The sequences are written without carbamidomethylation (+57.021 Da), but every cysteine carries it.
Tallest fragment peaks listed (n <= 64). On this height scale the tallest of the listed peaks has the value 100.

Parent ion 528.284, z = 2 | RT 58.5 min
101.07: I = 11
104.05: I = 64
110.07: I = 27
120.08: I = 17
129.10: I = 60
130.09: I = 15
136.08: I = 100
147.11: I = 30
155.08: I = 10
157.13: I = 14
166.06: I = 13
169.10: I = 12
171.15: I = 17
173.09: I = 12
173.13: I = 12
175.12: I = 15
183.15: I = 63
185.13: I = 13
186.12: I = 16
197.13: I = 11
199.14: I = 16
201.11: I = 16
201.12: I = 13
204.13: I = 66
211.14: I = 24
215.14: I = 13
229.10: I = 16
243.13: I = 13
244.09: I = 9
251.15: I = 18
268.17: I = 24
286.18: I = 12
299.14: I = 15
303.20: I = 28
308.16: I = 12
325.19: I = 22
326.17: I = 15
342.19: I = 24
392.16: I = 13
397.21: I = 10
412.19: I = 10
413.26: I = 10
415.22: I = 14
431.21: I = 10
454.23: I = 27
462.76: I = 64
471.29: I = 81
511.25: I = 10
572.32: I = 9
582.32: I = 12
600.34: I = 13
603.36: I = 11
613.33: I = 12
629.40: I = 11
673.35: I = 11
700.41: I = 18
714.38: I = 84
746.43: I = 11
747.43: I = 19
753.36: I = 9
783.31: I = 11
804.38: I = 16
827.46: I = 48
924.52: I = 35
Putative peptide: MPINEPAVGK
ID confidence: 99%
Formula: C46H78N12O14S
Observed mass: 1054.553 Da
Order not fixed by the main ion series: P6-A7
Interpreted peaks:
m/z 104.05: imm(M)
m/z 129.10: y1-H2O
m/z 130.09: y1-NH3
m/z 147.11: y1
m/z 169.10: int PA
m/z 183.15: int PI-CO
m/z 186.12: y2-H2O
m/z 201.11: a2
m/z 204.13: y2
m/z 211.14: int PI
m/z 229.10: b2
m/z 244.09: int NE
m/z 268.17: int PAV
m/z 286.18: y3-NH3
m/z 303.20: y3
m/z 325.19: int PIN
m/z 342.19: b3
m/z 397.21: int EPAV
m/z 412.19: int NEPA
m/z 454.23: int PINE
m/z 462.76: y9^2
m/z 471.29: y5
m/z 582.32: y6-H2O
m/z 600.34: y6
m/z 714.38: y7
m/z 753.36: b7
m/z 827.46: y8
m/z 924.52: y9

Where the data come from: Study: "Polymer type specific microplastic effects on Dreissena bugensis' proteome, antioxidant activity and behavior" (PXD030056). Species sampled: Dreissena rostriformis bugensis. Sample conditions: material: digestive gland. The digest was prepared with trypsin. The instrument used was Q Exactive HF-X.